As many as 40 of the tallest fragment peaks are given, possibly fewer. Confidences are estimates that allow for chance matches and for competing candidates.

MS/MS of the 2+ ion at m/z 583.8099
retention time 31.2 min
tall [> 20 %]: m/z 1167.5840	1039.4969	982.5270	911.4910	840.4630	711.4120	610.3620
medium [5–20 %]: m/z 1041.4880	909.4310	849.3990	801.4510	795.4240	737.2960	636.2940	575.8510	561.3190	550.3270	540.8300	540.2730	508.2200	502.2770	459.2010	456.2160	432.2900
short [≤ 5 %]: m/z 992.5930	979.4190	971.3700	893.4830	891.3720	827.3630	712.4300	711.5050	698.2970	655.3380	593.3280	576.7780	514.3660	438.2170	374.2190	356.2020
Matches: {"SPAAETPPLQR": "almost certain, 99%"}
PTMs: none; Explained intensity: 39%; Bonds covered: 5 of 10; Protein match: Epidermal growth factor receptor kinase substrate 8-like protein 1 (EPS8L1, Q8TE68); Protein positions: 182-192; Taxon: Homo sapiens; Order not fixed by the main ion series: S1-P2, P7-R11
Assigned peaks: 610.3620 (y5), 636.2940 (b7-H2O), 711.4120 (y6), 840.4630 (y7), 893.4830 (y8-H2O), 911.4910 (y8), 982.5270 (y9)

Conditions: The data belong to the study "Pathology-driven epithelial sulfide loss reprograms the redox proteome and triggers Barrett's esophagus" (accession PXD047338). The sample material stems from Homo sapiens. Recorded for this sample: material: esophageal biopsy. Enzyme used for proteolysis: trypsin. Data acquired on timsTOF Pro 2.